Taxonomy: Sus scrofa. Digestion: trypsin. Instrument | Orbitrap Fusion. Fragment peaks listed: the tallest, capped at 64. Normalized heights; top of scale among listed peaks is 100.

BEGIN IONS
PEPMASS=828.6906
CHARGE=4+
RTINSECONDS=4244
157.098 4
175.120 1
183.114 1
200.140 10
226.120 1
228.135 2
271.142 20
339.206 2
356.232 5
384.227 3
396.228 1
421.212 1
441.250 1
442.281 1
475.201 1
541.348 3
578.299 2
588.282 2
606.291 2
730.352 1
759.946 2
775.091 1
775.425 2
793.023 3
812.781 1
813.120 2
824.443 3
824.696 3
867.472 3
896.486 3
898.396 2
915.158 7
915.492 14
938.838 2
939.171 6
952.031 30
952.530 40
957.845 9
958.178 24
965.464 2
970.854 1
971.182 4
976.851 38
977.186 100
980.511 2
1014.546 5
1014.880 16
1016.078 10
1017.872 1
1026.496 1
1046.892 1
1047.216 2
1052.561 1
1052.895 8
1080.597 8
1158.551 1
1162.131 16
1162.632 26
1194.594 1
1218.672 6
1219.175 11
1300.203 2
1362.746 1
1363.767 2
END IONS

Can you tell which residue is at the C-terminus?
Arginine (R)

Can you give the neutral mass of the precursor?
3310.733 Da, obtained as 4 × (m/z − 1.00728).

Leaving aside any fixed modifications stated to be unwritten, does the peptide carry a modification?
None to report.

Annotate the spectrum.
175.120 y_1 +R
442.281 y_4 +PVA
541.348 y_5 +V
759.946 y_14 2+
952.031 y_18 2+
1016.078 y_19 2+ +K
1080.597 y_20 2+ +E
1162.131 y_21 2+ +Y
775.091 y_21 3+
1218.672 y_22 2+ +I
812.781 y_22 3+
1300.203 y_23 2+ +Y
915.158 y_25 3+ +GS
938.838 y_26 3+ +A
957.845 y_27 3+ +G
976.851 y_28 3+ +G
1014.546 y_29 3+ +I
1052.561 y_30 3+ +N
157.098 b_2 +GV
271.142 b_3 +N
384.227 b_4 +I
441.250 b_5 +G
356.232 a_4
824.443 p-NH3 4+
228.135 int. IGG
421.212 int. YEK
775.425 y_21 3+ 13C
813.120 y_22 3+ 13C
824.696 p-NH3 4+ 13C
915.492 y_25 3+ 13C
939.171 y_26 3+ 13C
952.530 y_18 2+ 13C
958.178 y_27 3+ 13C
977.186 y_28 3+ 13C
1014.880 y_29 3+ 13C
1162.632 y_21 2+ 13C
1219.175 y_22 2+ 13C

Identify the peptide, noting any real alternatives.
GVNIGGAGSYIYEKPSAERPQVTGPIEVPVAR (prob. 0.99)

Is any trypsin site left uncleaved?
No.

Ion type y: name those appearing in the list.
y1, y4, y5, y14, y18, y19, y20, y21, y22, y23, y25, y26, y27, y28, y29 and y30.

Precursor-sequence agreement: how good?
Since the calculated m/z is 828.6900, the error works out to +0.7 ppm.